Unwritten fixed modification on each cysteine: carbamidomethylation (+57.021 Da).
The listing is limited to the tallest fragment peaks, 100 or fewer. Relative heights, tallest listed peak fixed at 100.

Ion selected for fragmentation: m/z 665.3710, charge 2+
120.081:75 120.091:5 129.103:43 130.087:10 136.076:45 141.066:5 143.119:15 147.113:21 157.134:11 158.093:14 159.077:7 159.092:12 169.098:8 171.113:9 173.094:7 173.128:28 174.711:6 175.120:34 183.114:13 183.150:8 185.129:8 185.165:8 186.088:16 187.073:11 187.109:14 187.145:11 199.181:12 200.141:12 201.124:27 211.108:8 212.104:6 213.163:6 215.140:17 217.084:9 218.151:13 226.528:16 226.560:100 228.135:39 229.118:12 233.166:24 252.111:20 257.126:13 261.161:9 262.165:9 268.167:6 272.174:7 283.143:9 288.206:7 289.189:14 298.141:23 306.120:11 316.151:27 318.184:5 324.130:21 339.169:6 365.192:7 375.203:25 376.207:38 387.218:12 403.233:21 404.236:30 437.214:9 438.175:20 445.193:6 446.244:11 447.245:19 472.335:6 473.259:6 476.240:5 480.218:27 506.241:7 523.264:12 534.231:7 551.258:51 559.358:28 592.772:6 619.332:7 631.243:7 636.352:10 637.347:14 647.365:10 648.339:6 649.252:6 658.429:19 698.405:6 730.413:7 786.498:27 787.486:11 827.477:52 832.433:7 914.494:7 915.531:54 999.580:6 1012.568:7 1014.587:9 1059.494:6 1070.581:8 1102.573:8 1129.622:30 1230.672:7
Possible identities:
* VTDVEQVSAILR (very high)
Mods: none
Formula: C57H100N16O20
Monoisotopic mass: 1328.7300 Da
Explained intensity: 22%
Precursor neutral mass: 1328.727 Da
Annotation:
  158.093 y1-17
  173.128 a2
  175.120 y1
  183.114 b2-18
  201.124 b2
  288.206 y2
  298.141 b3-18
  316.151 b3
  445.193 TDVE internal
  559.358 y5
  658.429 y6
  786.498 y7
  915.531 y8
  1014.587 y9
  1129.622 y10
  1230.672 y11

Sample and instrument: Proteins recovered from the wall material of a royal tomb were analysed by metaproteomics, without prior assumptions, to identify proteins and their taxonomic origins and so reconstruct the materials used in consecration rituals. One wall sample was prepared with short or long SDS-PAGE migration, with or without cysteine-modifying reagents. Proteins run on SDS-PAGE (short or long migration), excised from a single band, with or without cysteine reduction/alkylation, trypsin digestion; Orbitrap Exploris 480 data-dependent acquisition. Digestion: trypsin. These spectra were measured on Orbitrap Exploris 480.